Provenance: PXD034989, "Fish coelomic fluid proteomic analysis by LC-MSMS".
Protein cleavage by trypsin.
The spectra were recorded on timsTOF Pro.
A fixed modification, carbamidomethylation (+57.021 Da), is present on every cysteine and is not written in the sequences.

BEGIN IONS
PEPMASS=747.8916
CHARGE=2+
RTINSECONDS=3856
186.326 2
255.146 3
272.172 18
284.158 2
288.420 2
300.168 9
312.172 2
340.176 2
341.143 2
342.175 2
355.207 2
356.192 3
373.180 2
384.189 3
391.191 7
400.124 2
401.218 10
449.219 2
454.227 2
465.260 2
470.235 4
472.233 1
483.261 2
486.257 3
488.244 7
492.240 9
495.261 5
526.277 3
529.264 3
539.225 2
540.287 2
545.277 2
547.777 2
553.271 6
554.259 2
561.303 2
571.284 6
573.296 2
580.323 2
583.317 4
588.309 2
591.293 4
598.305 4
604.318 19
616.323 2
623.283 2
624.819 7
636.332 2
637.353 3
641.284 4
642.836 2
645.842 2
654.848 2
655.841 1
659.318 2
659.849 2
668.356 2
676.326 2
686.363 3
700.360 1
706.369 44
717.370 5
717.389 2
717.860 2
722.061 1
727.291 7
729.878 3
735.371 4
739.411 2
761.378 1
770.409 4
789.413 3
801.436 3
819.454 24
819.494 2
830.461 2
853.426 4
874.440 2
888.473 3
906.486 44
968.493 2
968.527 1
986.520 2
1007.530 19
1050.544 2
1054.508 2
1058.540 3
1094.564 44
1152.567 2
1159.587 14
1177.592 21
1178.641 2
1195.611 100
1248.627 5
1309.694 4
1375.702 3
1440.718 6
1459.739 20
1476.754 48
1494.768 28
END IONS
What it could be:
1) WLTSTSLTLTSER | 99%
Modifications: none
Molecular formula: C65H107N17O23
Calculated monoisotopic mass: 1493.7726 Da
Matched intensity: 60%
Cleavages seen: 9 of 12
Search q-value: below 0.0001
Protein: NTR domain-containing protein (LOC116065087, A0A8D0A7E9)
Precursor neutral mass: 1493.769 Da
Annotation: 272.172 a2, 300.168 b2, 373.180 y3-H2O, 391.191 y3, 401.218 b3, 470.235 b4-H2O, 488.244 b4, 492.240 y4, 495.261 y9-H2O++, 547.777 y10++, 571.284 b5-H2O, 598.305 y11++, 645.842 y12-H2O++, 654.848 y12++, 676.326 b6, 706.369 y6, 789.413 b7, 801.436 y7-H2O, 819.454 y7, 888.473 y8-H2O, 906.486 y8, 1007.530 y9, 1094.564 y10, 1177.592 y11-H2O, 1195.611 y11, 1494.768 precursor